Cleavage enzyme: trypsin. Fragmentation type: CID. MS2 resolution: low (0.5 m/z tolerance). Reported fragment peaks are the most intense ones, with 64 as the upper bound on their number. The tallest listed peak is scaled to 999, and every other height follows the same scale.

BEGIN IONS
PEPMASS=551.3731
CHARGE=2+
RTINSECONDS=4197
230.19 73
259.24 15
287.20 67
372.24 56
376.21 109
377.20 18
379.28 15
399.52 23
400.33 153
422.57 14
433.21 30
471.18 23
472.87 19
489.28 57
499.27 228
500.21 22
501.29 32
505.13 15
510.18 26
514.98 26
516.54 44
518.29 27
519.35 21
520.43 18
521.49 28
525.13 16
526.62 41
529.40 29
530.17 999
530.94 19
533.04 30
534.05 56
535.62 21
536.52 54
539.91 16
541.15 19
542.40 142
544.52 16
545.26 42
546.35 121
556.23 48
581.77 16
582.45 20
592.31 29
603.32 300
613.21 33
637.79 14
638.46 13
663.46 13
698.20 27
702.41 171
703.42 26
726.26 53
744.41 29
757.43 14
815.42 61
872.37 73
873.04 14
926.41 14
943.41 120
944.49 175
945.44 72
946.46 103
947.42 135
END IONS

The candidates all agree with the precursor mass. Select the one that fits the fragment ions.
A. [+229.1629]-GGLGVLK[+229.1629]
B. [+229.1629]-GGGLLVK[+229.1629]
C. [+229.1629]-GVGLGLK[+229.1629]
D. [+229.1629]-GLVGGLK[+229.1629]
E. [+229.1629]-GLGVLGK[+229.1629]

Option D, [+229.1629]-GLVGGLK[+229.1629]. Count of matched b and y ions: 7 for A, 5 for B, 8 for C, 12 for D and 9 for E.

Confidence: near certain, 99%
Annotation: 376.21 -> y1, 489.28 -> y2, 546.35 -> y3, 603.32 -> y4, 702.41 -> y5, 815.42 -> y6, 287.20 -> b1, 400.33 -> b2, 499.27 -> b3, 556.23 -> b4, 613.21 -> b5, 726.26 -> b6, 372.24 -> a2, 542.40 -> prec-H2O²⁺, 377.20 -> y1 isotope, 500.21 -> b3 isotope, 703.42 -> y5 isotope